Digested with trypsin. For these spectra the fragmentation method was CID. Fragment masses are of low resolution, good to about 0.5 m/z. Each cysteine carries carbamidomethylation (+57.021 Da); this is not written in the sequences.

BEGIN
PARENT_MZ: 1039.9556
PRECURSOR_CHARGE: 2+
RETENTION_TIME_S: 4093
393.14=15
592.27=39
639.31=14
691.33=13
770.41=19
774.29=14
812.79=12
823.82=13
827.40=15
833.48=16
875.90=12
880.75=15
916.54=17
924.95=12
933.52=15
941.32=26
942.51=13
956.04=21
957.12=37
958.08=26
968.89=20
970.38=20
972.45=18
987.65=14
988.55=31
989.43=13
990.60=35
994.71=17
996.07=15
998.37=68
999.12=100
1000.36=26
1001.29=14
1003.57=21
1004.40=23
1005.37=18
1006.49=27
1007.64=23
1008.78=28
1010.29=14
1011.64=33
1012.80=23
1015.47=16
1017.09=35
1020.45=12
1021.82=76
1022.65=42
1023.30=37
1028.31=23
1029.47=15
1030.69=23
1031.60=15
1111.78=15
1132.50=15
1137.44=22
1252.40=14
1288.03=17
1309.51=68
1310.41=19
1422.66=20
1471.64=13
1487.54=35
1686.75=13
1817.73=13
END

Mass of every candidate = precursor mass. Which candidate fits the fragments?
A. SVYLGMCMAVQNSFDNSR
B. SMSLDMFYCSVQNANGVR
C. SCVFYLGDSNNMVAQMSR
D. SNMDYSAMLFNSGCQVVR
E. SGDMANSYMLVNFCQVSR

Best fit: C
Count of matched b and y ions: 4 for A, 2 for B, 16 for C, 3 for D and 3 for E.

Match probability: 0.99
Fragment ions: 393.14 is y3 | 592.27 is y5 | 639.31 is b5-H2O | 691.33 is y6 | 770.41 is b6 | 827.40 is b7 | 916.54 is y16 2+ | 1137.44 is y10 | 1252.40 is y11 | 1309.51 is y12 | 1310.41 is y12 isotope | 1422.66 is y13 | 1487.54 is b13 | 1686.75 is b15 | 1817.73 is b16